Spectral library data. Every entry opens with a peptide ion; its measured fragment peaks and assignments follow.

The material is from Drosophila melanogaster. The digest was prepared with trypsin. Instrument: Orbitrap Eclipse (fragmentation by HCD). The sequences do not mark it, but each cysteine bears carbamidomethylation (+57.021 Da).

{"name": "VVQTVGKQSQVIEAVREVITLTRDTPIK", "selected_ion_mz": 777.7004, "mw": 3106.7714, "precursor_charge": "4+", "mz": [171.149,177.112,186.123,199.144,212.102,228.134,230.113,232.111,239.164,240.170,244.165,254.149,268.165,272.161,311.171,327.202,353.218,410.239,428.250,458.297,509.307,579.300,656.408,669.336,696.401,696.653,697.372,723.664,723.910,724.160,727.379,728.164,728.416,728.666,742.409,752.931,753.183,753.433,757.099,759.422,761.451,773.197,773.446,773.693,773.945,799.454,810.453,828.245,840.471,842.485,847.474,848.457,856.499,861.158,861.493,875.829,879.492,880.062,880.262,880.464,880.662,883.507,884.166,894.181,903.083,911.504,917.848,918.182,921.025,922.186,927.016,927.863,935.490,955.878,964.875,970.548,970.884,973.197,977.568,978.895,987.894,988.228,1003.291,1003.561,1024.593,1027.100,1030.799,1061.021,1113.589,1134.643,1135.150,1156.604,1157.592,1184.617,1190.168,1198.673,1199.177,1283.684,1291.240,1384.737], "i": [0.50,0.12,0.11,0.36,0.09,0.14,0.10,0.11,0.10,0.22,0.16,0.30,0.10,0.14,0.09,0.27,0.30,0.24,0.19,0.18,0.18,0.16,0.08,0.20,0.10,0.09,0.11,0.09,0.44,0.41,0.09,0.24,0.45,0.32,0.08,0.14,0.26,0.20,0.09,0.12,0.13,0.11,0.25,0.18,0.37,0.12,0.13,0.09,0.11,0.18,0.11,0.10,0.14,0.57,1.00,0.10,0.10,0.17,0.13,0.21,0.11,0.10,0.24,0.25,0.10,0.25,0.13,0.31,0.17,0.14,0.08,0.50,0.12,0.10,0.37,0.32,0.73,0.10,0.18,0.20,0.44,0.96,0.09,0.13,0.08,0.14,0.09,0.11,0.09,0.15,0.26,0.15,0.43,0.37,0.09,0.12,0.29,0.24,0.08,0.08], "ion": ["a2","","","b2","","","","","","","","","","","","b3","","b4-H2O","b4","y4","b5-H2O","","","","","","","","","","","y26⁴⁺","y26⁴⁺ M+1","y26⁴⁺ M+2","","y27⁴⁺","y27⁴⁺ M+1","y27⁴⁺ M+2","","","","parent-H2O⁴⁺","parent-NH3⁴⁺","parent-NH3⁴⁺ M+1","parent-NH3⁴⁺ M+2","y21³⁺","","","","","","","y15²⁺","y23³⁺","y23³⁺ M+1","","","","","","","","b24³⁺","y24³⁺","","","b25³⁺","b25³⁺ M+1","y16²⁺","","","y25³⁺","","","","y26³⁺","y26³⁺ M+1","","y17²⁺","","b27³⁺","b27³⁺ M+1","","","","y18²⁺","","","","y20²⁺","y20²⁺ M+1","","","","","y21²⁺","y21²⁺ M+1","","y23²⁺",""]}
Confidence: almost certain

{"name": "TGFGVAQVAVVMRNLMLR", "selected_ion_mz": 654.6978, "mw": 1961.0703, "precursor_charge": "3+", "mz": [157.097,159.076,159.091,171.112,173.128,175.119,177.102,177.112,181.615,185.128,186.087,186.123,200.103,200.139,201.124,205.097,213.123,213.148,227.164,227.200,228.134,239.149,240.134,259.145,261.124,262.119,263.139,278.248,282.181,283.019,288.134,299.172,304.166,304.228,306.145,317.161,321.253,327.203,330.182,331.175,333.192,335.171,335.258,339.264,345.154,352.284,360.192,361.189,363.167,370.209,371.157,375.203,394.275,395.290,410.241,413.301,416.230,417.214,432.251,434.239,442.193,444.224,462.234,475.256,515.260,560.276,566.326,594.303,601.845,612.314,615.346,637.164,637.308,637.360,646.372,648.692,651.380,706.398,706.897,715.409,742.413,750.927,800.461,820.464,820.960,828.455,828.971,902.505,916.482,931.016,936.512,1015.551,1047.551,1048.548,1114.618,1142.637,1185.654,1284.717,1326.730,1482.834], "i": [0.02,0.07,0.02,0.01,0.01,0.10,0.05,0.02,0.03,0.02,0.01,0.02,0.04,0.01,0.02,0.07,0.02,0.01,0.02,0.03,0.03,0.01,0.02,0.01,0.02,0.04,0.02,0.03,0.01,0.01,0.02,0.03,0.02,0.02,0.04,0.01,0.34,0.01,0.01,0.01,0.03,0.03,0.03,0.13,0.03,0.05,0.03,0.02,0.09,0.01,0.02,0.02,0.01,0.52,0.02,0.04,0.02,0.02,0.03,0.08,0.04,0.03,0.03,0.14,0.02,0.02,0.03,0.02,0.10,0.08,0.02,0.02,0.16,0.02,0.03,0.03,0.15,0.02,0.04,0.25,0.04,1.00,0.21,0.01,0.02,0.03,0.89,0.22,0.03,0.10,0.02,0.06,0.01,0.02,0.04,0.02,0.06,0.02,0.02,0.01], "ion": ["internal GV","b2","","internal VA","","y1","internal GF-CO","","","","","","internal AQ","internal QV-CO","","internal GF","","","","","internal QV","","","","","internal GFG","","","","","b3-H2O","internal VAQ","internal FGV","","b3","","","","internal VVM","","","a4","","","b4-H2O","","","internal GFGV","b4","internal AQVA","","internal FGVA","","","","","","","","a5","","b5-H2O","b5","","b6-H2O","","y9²⁺","","y10²⁺","","","","","","y5","parent-H2O³⁺","y11²⁺","","y12-NH3²⁺","y12²⁺","y13-NH3²⁺","y13²⁺","y14²⁺","y15-NH3²⁺","y15-NH3²⁺ M+1","","y15²⁺","y16²⁺","y7-NH3","y17²⁺","","y8-NH3","","","y9-NH3","","y10-NH3","y11-NH3","",""]}
Confidence: almost certain

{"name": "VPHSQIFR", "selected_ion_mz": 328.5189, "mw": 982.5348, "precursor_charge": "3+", "mz": [98.984,98.988,98.989,103.039,104.070,110.071,112.087,113.071,115.086,116.070,120.080,122.060,127.086,129.102,130.065,130.086,131.070,132.080,133.085,136.075,137.071,138.066,141.102,143.118,144.080,147.101,147.112,155.081,158.092,159.091,162.102,164.091,166.061,170.060,171.076,171.112,174.984,174.992,175.111,175.118,176.989,177.102,177.111,181.097,190.097,193.097,195.087,197.103,197.128,201.087,207.124,216.098,217.107,220.154,225.098,227.102,233.164,235.106,235.118,251.150,252.996,268.202,271.189,272.137,283.175,285.184,286.149,296.150,305.161,305.182,310.148,310.186,322.187,324.145,345.976,346.974,348.665,349.164,385.209,394.214,399.206,409.219,418.208,418.244,435.270,436.219,466.239,528.291,546.304,563.330,632.350,633.336,650.362,660.345,770.404,787.419], "i": [1.00,0.04,0.03,0.01,0.02,0.31,0.03,0.01,0.03,0.02,0.15,0.01,0.02,0.07,0.03,0.06,0.02,0.02,0.12,0.09,0.01,0.01,0.01,0.03,0.01,0.02,0.05,0.01,0.03,0.04,0.04,0.02,0.10,0.05,0.01,0.01,0.01,0.20,0.01,0.16,0.09,0.01,0.01,0.05,0.02,0.01,0.02,0.02,0.01,0.01,0.05,0.05,0.01,0.02,0.03,0.01,0.01,0.01,0.21,0.01,0.02,0.02,0.01,0.01,0.03,0.01,0.01,0.02,0.05,0.02,0.02,0.02,0.07,0.03,0.38,0.30,0.01,0.02,0.07,0.09,0.03,0.01,0.03,0.01,0.03,0.02,0.02,0.01,0.03,0.05,0.03,0.02,0.29,0.05,0.01,0.07], "ion": ["","","","","","imm H","imm R-NH3","","","","imm F","","","","","","","","","","","","","","","","","","y1-NH3","","","","","","","","","","","y1","","","","","","","","","b2","","","","","","","","","","","","","","","","","","","","y2-NH3","","","","y2","","","","","","y6-H2O²⁺","y6²⁺","","","","y3-NH3","y3","","internal HSQI","","y4-NH3","y4","y5-H2O","y5-NH3","y5","","","y6"]}
Confidence: almost certain